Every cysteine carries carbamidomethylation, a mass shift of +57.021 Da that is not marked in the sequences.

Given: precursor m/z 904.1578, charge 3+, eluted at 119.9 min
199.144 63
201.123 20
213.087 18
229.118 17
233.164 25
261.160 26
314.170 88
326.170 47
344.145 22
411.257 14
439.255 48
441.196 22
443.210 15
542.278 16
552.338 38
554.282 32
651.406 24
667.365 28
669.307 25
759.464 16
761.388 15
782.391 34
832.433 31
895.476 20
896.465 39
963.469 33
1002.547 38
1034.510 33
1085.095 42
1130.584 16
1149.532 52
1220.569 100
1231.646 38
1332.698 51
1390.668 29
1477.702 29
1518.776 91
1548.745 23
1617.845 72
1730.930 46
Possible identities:
- VVDLDPDLIIVWTTQGADIEKLEK (prob. 0.90)
Error: +1.4 ppm | Matched intensity: 58% | Backbone bonds with an ion: 10 of 23 | Protein's organism: Bacillus atrophaeus | Measured neutral mass: 2709.452 Da | Order taken from the database: L4-D5, P6-I9, T14-Q15, G16-D18, I19-K24
Peak annotations: 759.464 y6; 1002.547 y9; 1231.646 y11; 1332.698 y12; 1518.776 y13; 1617.845 y14; 1730.930 y15; 1085.095 y19(2+); 199.144 b2; 314.170 b3; 542.278 b5; 201.123 internal-DL-CO; 213.087 internal-DP; 229.118 internal-DL; 326.170 internal-LDP; 344.145 internal-DLD; 439.255 internal-PDLI; 441.196 internal-DLDP; 443.210 internal-VDLD; 552.338 internal-PDLII; 651.406 internal-PDLIIV
Likely interfering peptide: FLASGIADAMATWVEAR, charge 2, m/z 904.95; its peaks: 261.160 b2; 761.388 y6; 832.433 y7; 963.469 y8; 1034.510 y9; 1149.532 y10; 1220.569 y11; 1390.668 y13; 1477.702 y14; 1548.745 y15

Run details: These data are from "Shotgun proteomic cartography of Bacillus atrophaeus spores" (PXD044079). Taxonomy: Bacillus atrophaeus ATCC 9372. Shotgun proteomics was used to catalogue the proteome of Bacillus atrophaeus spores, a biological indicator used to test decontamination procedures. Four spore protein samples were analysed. Recorded for this sample: strain: ATCC 9372; material: spores; extract: SDS-PAGE single band, trypsin digest. Digestion of the proteins employed trypsin. Instrument used: Q Exactive HF.